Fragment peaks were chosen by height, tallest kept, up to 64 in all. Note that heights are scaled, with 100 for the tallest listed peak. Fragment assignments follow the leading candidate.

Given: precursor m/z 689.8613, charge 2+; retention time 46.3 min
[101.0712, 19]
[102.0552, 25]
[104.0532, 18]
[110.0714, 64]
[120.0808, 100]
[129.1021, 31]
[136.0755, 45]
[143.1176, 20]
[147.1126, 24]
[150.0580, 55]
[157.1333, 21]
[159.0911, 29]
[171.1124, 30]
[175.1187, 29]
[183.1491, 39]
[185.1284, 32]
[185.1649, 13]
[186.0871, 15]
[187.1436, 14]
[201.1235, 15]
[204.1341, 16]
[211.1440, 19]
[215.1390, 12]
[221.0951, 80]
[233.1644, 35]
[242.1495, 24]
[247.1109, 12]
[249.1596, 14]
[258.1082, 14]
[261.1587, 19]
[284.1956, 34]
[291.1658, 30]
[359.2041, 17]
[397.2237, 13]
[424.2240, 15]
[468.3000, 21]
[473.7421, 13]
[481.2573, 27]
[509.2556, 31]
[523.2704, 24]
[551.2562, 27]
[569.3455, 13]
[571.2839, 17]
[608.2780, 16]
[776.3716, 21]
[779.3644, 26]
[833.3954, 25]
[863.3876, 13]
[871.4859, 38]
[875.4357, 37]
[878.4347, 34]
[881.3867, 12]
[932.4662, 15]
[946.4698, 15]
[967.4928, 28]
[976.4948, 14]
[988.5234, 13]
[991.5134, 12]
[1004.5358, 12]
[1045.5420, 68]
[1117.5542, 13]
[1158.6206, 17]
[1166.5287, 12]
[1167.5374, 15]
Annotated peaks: 221.0951 y2, 1045.5420 b11, 110.0714 imm. H, 150.0580 y1, 875.4357 b9, 284.1956 int. AVL, 551.2562 b5, 242.1495 int. GLA, 523.2704 b11(2+), 776.3716 b8, 101.0712 imm. Q, 104.0532 imm. M, 1158.6206 b12, 608.2780 b6, 988.5234 b10
Plausible peptides:
* GDIHQGPAVLGLAM: 0.50
* GDIHQGPAVIGLAM: 0.50
The I/L forms fit the peaks equally well.

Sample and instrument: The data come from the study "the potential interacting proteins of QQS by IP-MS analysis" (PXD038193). organism=Arabidopsis thaliana. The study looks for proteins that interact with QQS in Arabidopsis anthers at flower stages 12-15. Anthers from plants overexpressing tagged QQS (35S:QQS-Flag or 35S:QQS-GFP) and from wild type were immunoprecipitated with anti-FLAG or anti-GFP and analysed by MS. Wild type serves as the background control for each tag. Experimental condition: material: anthers; time: flower stage 12-15; genotype: wild type; extract: anti-FLAG immunoprecipitation. Proteins were subjected to digestion with trypsin. These are HCD spectra acquired on LTQ.